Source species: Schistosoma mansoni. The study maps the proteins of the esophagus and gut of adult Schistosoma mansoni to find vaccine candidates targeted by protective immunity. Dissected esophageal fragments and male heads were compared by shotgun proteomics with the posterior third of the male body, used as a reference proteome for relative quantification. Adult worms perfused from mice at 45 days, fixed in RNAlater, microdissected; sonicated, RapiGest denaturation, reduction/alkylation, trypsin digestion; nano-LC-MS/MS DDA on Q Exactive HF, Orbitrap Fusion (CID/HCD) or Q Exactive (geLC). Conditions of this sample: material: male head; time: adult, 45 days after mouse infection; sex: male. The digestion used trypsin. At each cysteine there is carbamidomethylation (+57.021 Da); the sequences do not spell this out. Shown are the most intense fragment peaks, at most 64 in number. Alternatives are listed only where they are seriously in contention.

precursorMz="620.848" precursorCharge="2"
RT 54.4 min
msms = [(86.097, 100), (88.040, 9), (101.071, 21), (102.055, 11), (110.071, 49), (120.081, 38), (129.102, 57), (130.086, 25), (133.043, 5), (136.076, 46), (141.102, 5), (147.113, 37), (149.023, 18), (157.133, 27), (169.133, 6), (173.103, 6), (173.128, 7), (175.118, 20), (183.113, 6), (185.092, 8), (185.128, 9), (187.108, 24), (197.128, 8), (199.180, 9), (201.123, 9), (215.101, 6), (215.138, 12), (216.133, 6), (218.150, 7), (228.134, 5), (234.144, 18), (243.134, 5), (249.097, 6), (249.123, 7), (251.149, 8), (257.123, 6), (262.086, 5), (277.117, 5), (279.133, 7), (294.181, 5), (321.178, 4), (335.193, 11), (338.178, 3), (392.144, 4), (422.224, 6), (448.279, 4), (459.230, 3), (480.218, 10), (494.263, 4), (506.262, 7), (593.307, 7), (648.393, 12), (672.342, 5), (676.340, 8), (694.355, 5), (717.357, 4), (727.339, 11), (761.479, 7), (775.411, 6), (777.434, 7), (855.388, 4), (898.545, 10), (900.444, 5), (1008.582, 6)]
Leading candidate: DVQHLTVLTSK (near certain, 99%)
Share of listed intensity explained: 60%
Bonds covered: 9 of 10
Observed mass: 1239.681 Da
Residues the ladder does not order: D1-V2
Peaks accounted for: y1 147.113, y2 234.144, y3 335.193, y4 448.279, y6 648.393, y7 761.479, y8 898.545, b2 215.101, b4 480.218, b5 593.307, b6 694.355, y1-H2O 129.102, y1-NH3 130.086, y2-H2O 216.133, y9-H2O 1008.582, b6-H2O 676.340, b7-H2O 775.411, a1 88.040, a2 187.108, internal TV-CO 173.128, internal TV-H2O 183.113, internal LT-H2O 197.128, internal TV 201.123, internal LT 215.138, internal VQ 228.134, internal HL 251.149, imm L/I 86.097, imm Q 101.071, imm H 110.071